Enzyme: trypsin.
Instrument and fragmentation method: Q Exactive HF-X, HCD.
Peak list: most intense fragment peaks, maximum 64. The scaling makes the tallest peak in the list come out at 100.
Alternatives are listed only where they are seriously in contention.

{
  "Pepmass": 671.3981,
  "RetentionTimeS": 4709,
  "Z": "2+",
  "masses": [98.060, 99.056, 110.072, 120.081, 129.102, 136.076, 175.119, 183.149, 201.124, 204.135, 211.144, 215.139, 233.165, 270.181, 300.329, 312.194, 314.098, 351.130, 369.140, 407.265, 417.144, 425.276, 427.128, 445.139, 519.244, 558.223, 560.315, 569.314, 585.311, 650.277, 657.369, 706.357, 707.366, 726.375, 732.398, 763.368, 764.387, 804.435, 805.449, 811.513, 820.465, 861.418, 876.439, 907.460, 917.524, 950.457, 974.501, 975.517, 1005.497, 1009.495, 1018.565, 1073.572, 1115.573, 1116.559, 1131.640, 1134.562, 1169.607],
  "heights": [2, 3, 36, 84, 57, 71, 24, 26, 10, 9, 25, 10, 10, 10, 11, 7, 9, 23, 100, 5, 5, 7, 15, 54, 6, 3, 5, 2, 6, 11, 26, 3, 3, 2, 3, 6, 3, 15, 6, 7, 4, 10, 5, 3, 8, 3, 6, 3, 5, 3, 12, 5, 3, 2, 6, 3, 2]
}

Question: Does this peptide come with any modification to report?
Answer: None.

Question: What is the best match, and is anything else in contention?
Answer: {"LPLTLFPSANLR": 0.99}

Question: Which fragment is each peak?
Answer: 175.119 y1 +R, 560.315 y5, 657.369 y6 +P, 804.435 y7 +F, 917.524 y8 +L, 1018.565 y9 +T, 1131.640 y10 +L, 211.144 b2 +LP, 425.276 b4 +LT, 407.265 b4-H2O, 183.149 a2, 312.194 int PLT, 120.081 immonium F
Probably mixed in: GLVVIWDLQGSR, 2+, precursor 671.88. Ions: 270.181 b3, 861.418 y7, 974.501 y8, 1073.572 y9